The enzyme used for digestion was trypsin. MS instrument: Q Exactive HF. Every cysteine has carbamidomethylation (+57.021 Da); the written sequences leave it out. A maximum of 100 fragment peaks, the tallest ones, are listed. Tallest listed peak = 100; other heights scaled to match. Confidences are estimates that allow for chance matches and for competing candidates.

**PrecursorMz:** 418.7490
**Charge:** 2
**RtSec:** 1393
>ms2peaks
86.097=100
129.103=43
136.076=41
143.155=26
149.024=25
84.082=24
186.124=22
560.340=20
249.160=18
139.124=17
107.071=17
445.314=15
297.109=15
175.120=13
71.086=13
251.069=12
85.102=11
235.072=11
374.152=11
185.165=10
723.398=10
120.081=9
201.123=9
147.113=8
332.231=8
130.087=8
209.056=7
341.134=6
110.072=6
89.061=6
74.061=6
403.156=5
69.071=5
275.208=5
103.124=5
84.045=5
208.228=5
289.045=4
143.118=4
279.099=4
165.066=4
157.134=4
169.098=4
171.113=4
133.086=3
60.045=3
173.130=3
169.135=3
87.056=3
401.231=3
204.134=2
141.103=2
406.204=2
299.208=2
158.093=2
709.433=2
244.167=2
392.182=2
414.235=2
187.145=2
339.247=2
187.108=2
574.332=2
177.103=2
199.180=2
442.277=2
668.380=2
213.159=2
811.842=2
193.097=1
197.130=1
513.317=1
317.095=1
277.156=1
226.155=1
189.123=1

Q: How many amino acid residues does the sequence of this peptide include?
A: Its length is 7 residues.

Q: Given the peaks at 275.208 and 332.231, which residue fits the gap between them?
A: Taking the difference yields 57.023, in agreement with glycine (G), residue mass 57.021.

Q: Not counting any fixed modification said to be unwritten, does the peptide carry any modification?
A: No modification to report.

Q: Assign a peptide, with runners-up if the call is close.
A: IYDLGKK - firm, 99%

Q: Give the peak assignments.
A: imm(K-NH3) at 84.082, imm(L/I) at 86.097, y1-H2O at 129.103, y1-NH3 at 130.087, imm(Y) at 136.076, y1 at 147.113, a2 at 249.160, y2 at 275.208, b2 at 277.156, int LGK at 299.208, y3 at 332.231, b3 at 392.182, int DLGK at 414.235, y4 at 445.314, y5 at 560.340, y6 at 723.398

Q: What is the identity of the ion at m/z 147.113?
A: Peak m/z 147.113 -> y1: the last residue (K), charge 1+.

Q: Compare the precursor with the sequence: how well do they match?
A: Referenced to the computed m/z of 418.7475, the error is +3.7 ppm.

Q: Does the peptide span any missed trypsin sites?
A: 1 left uncut: after K6.